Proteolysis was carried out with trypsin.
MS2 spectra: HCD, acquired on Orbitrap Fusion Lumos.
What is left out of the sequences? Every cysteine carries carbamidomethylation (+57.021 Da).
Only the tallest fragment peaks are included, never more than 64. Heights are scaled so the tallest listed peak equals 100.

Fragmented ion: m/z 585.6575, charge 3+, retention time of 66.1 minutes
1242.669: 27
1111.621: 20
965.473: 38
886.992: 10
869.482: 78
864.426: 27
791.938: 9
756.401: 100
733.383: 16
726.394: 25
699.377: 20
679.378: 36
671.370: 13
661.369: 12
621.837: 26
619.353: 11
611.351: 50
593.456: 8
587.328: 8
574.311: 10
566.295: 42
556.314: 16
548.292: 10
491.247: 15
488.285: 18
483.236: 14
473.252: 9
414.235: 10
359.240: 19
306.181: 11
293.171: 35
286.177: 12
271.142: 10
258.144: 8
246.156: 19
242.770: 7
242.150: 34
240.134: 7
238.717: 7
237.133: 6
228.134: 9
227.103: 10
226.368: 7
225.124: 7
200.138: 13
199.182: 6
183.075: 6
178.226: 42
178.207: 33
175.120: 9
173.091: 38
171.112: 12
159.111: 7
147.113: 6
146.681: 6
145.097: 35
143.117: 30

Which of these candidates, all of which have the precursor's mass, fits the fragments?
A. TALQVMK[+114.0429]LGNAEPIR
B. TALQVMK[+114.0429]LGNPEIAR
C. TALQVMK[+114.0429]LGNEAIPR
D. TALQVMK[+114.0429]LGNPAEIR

B = TALQVMK[+114.0429]LGNPEIAR.

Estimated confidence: confident, 99%
Fragment assignments: 143.117 is internal LG-CO | 145.097 is a2 | 171.112 is internal LG | 173.091 is b2 | 175.120 is y1 | 200.138 is internal QV-CO | 227.103 is internal PE | 228.134 is internal QV | 242.150 is internal LQ | 246.156 is y2 | 286.177 is b3 | 293.171 is y5²⁺ | 359.240 is y3 | 414.235 is b4 | 473.252 is internal VMK[+114.0429] | 488.285 is y4 | 556.314 is y9²⁺ | 621.837 is y10²⁺ | 671.370 is y11²⁺ | 699.377 is y6 | 726.394 is y12-H2O²⁺ | 756.401 is y7 | 791.938 is y13²⁺ | 869.482 is y8 | 1111.621 is y9 | 1242.669 is y10